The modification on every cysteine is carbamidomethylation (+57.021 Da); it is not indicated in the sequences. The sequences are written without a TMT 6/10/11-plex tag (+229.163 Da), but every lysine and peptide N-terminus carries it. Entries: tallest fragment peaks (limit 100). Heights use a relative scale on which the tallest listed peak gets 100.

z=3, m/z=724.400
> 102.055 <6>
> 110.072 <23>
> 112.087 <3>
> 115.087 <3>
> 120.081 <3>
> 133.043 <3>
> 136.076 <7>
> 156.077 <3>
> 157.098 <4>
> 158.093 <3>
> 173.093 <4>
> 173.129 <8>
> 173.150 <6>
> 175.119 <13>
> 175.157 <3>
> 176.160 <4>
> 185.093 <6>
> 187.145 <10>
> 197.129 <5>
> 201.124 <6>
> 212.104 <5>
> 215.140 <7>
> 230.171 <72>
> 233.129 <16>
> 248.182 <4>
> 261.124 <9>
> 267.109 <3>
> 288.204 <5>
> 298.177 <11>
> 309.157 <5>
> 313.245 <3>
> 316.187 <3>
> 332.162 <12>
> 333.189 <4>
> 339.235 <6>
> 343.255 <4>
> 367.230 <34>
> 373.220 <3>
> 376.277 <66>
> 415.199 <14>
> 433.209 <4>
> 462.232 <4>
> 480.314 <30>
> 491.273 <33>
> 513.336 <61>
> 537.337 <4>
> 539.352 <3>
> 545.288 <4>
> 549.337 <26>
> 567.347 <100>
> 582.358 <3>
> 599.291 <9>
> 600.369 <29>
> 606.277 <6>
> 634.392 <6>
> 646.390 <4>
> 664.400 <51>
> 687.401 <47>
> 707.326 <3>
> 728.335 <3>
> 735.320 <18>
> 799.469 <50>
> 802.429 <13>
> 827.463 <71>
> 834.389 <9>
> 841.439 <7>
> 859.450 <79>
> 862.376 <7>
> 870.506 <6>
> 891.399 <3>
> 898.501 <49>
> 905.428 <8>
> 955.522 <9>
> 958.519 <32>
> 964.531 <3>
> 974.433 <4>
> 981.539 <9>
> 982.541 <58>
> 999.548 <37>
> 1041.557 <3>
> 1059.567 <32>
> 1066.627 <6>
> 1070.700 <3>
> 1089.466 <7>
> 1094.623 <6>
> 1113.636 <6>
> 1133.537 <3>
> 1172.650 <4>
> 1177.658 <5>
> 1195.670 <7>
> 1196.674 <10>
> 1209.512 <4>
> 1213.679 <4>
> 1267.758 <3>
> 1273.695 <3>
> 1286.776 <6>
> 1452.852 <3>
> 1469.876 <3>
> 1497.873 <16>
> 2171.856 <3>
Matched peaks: y(1) = 376.277, y(2) = 513.336, y(3) = 600.369, y(4) = 687.401, y(5) = 802.429, y(6) = 859.450, y(7) = 958.519, y(8) = 1059.567, y(9) = 1172.650, y(10) = 1273.695, b(1) = 367.230, b(2) = 480.314, b(3) = 567.347, b(4) = 664.400, b(5) = 827.463, b(6) = 898.501, b(7) = 999.548, b(9) = 1213.679, y(3)-H2O = 582.358, y(6)-H2O = 841.439, y(8)-H2O = 1041.557, b(3)-H2O = 549.337, b(4)-H2O = 646.390, b(7)-H2O = 981.539, b(7)-H2O++ = 491.273, b(8)-H2O = 1094.623, b(9)-H2O = 1195.670, a(1) = 339.235, a(3) = 539.352, a(5) = 799.469, a(6) = 870.506, VG internal = 157.098, AT internal = 173.093, LS-CO internal = 173.129, SP internal = 185.093, TL-CO internal = 187.145, TL-H2O internal = 197.129, LS internal = 201.124, TL internal = 215.140, PY-CO internal = 233.129, PY internal = 261.124, LSP internal = 298.177, TLT internal = 316.187, PYA internal = 332.162, PYAT internal = 433.209, Imm-H = 110.072, Imm-Y = 136.076, tag ion = 230.171, b(9)-H2O 13C = 1196.674
Candidate: HLSPYATLTVGDSSHK
Chance of being right: 99%
Modifications: only the fixed ones
Molecular formula: C91[13C]8H157N23[15N]2O29
Theoretical neutral mass: 2170.1788 Da
Bond coverage: 15 of 15
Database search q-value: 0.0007
Organism: Homo sapiens
Precursor neutral mass: 2170.178 Da

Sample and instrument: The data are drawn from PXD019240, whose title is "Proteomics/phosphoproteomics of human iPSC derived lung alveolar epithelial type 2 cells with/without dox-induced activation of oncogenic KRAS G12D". Sample source (organism): Homo sapiens. Conditions of this sample: strain: iPSC line with NKX2-1 GFP and SFTPC tdTomato reporters; material: iPSC-derived alveolar epithelial type 2 cells; genotype: doxycycline-inducible KRAS G12D in AAVS1; extract: whole proteome; tmt mix: doxycycline vs vehicle. Cleaved with trypsin. The experiment used Q Exactive HF-X as its mass spectrometer. Fragments with a clear isotope pattern were recalculated as singly charged ions.